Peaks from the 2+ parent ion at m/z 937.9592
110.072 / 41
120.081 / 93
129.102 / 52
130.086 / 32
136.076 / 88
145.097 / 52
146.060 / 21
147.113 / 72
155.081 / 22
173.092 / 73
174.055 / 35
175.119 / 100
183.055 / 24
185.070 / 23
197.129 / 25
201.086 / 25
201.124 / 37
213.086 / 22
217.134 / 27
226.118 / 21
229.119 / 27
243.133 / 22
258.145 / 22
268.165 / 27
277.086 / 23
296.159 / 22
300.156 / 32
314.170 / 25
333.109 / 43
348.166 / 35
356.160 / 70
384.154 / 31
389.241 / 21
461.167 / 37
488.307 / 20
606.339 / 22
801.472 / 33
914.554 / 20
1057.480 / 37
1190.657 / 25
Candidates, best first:
#1 TASDYM[Oxidation]EFIALEVLEK (confidence 90%)
Formula: C84H131N17O29S; Calculated monoisotopic mass: 1873.9019 Da; Error: +1.0 ppm; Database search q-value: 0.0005; Precursor neutral mass: 1873.904 Da
Peaks accounted for:
120.081 immonium F
136.076 immonium Y
173.092 b2
147.113 y1
129.102 y1-H2O
145.097 a2
801.472 y7
130.086 y1-NH3
1190.657 y10
314.170 int ALE
258.145 y2-H2O
155.081 b2-H2O
296.159 int ALE-H2O
389.241 y3
488.307 y4
914.554 y8

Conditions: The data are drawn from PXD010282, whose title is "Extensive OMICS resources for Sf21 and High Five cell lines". Species in the dataset: Spodoptera frugiperda and Trichoplusia ni. The sample: strain: Sf21; material: cells; extract: tryptic peptides, high pH reversed-phase prefractionated; method: MaxQuant Andromeda peak list, HCD FTMS. The proteins underwent trypsin digestion. Charge deconvolution was applied to those fragments whose charge was readable.